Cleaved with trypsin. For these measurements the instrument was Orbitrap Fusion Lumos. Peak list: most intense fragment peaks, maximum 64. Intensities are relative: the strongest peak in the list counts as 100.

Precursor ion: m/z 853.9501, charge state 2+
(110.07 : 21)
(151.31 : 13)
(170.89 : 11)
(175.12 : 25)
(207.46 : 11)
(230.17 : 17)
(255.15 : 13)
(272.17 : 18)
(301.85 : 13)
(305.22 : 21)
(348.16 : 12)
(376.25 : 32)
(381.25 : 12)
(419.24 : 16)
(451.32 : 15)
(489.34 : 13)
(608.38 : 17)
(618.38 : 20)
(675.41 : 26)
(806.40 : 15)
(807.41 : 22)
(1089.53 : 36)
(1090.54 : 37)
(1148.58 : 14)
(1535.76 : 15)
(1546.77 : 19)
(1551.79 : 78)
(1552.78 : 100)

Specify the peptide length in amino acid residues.
Residue count: 12.

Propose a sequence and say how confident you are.
[TMTpro]-ALEGPENC[Carbamidomethyl]LFPR 0.99

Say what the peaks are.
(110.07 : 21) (?)
(151.31 : 13) (?)
(170.89 : 11) (?)
(175.12 : 25) (y1)
(207.46 : 11) (?)
(230.17 : 17) (?)
(255.15 : 13) (y2-NH3)
(272.17 : 18) (y2)
(301.85 : 13) (?)
(305.22 : 21) (whole tag)
(348.16 : 12) (?)
(376.25 : 32) (b1)
(381.25 : 12) (?)
(419.24 : 16) (y3)
(451.32 : 15) (?)
(489.34 : 13) (b2)
(608.38 : 17) (?)
(618.38 : 20) (b3)
(675.41 : 26) (b4)
(806.40 : 15) (y6)
(807.41 : 22) (?)
(1089.53 : 36) (y9)
(1090.54 : 37) (y9 iso1)
(1148.58 : 14) (?)
(1535.76 : 15) (?)
(1546.77 : 19) (?)
(1551.79 : 78) (?)
(1552.78 : 100) (?)

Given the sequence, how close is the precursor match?
Expected m/z 853.9464; deviation +4.3 ppm.